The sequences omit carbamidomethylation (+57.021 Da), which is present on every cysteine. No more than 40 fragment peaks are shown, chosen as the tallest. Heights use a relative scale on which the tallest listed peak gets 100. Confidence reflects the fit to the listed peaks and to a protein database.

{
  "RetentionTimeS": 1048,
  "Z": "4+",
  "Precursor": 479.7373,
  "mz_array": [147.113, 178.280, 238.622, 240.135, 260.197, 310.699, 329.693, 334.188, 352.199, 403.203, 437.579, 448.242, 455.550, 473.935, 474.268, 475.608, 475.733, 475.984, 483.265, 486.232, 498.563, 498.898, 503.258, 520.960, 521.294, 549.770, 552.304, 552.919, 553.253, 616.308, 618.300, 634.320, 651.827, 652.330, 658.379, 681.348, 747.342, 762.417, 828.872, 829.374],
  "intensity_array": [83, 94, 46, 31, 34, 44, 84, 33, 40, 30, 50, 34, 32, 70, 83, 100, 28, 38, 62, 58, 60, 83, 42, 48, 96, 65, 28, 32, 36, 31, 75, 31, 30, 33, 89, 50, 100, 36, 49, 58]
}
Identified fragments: {"y1": 147.113, "y2": 260.197, "b11+++": 455.550, "b4": 486.232, "b12+++": 498.563, "b12+++ M+1": 498.898, "b9++": 549.770, "y4": 552.304, "b13+++": 552.919, "b13+++ M+1": 553.253, "y9++": 616.308, "b10++": 618.300, "y10++": 651.827, "y10++ M+1": 652.330, "y5": 681.348, "b12++": 747.342, "b13++": 828.872, "b13++ M+1": 829.374}
Candidate sequences:
1) AREEQAQREHEEYLK (confidence 0.99)
Modified residues: none
Elemental formula: C80H126N26O29
Calculated monoisotopic mass: 1914.9184 Da
Share of listed intensity explained: 44%
Bond coverage: 9 of 14
Precursor neutral mass: 1914.920 Da
Order not shown by the fragments: A1-E4, Q7-E9

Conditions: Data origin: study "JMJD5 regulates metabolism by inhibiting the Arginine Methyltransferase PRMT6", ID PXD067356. The study covers Homo sapiens and Mus musculus. Sample details: genotype: JMJD5 wild type. Proteolysis was carried out with trypsin. Peptides were fragmented with HCD and the spectra were recorded on Orbitrap Fusion Lumos.